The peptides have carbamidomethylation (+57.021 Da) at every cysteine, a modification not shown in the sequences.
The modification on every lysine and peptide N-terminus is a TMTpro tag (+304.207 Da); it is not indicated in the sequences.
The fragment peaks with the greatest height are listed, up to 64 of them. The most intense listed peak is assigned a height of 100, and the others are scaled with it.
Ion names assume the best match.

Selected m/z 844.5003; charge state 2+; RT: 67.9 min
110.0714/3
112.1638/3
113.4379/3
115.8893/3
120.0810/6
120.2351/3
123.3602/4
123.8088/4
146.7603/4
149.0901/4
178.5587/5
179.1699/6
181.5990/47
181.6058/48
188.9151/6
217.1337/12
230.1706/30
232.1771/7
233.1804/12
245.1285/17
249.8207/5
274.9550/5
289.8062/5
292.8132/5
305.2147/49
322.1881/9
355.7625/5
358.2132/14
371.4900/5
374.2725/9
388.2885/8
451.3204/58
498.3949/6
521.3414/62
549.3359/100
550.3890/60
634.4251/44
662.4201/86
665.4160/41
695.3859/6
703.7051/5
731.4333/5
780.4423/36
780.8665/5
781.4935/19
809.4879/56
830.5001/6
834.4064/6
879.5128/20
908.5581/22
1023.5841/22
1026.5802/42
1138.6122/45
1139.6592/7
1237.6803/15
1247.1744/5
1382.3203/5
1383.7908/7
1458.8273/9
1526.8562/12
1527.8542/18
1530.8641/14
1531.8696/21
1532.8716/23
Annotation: y1+ 451.3204, y2+ 550.3890, y3+ 665.4160, y4+ 780.4423, y5+ 879.5128, y6+ 1026.5802, y7+ 1139.6592, b2+ 549.3359, b3+ 662.4201, b4+ 809.4879, b5+ 908.5581, b6+ 1023.5841, b7+ 1138.6122, b8+ 1237.6803, a1+ 374.2725, a2+ 521.3414, a3+ 634.4251, a4+ 781.4935, imm(F) 120.0810, tag ion 305.2147
Plausible peptides:
* PFIFVDDVK, probability 99%
Calculated monoisotopic mass: 1686.9842 Da; Share of listed intensity explained: 65%; Cleavages seen: 7 of 8; Protein match: Secernin-1 (Scrn1, Q9CZC8); Residues: 307-315; Taxon: Mus musculus; Stretches of unproven order: P1-F2

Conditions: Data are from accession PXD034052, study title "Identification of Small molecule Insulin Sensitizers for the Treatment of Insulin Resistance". Biological source: Mus musculus. The study develops a luminescence-based high-throughput assay for GLUT4 translocation and identifies a small-molecule insulin sensitizer that acts through Unc119 proteins, independently of PPAR. Proteomics samples were TMTpro 16-plex labelled, pooled and fractionated, so each run holds a mix of conditions. Recorded for this sample: multiplex: pooled TMTpro-16plex channels of mixed experimental conditions. The sample was digested using trypsin. Note that the data were acquired on Orbitrap Eclipse with HCD fragmentation.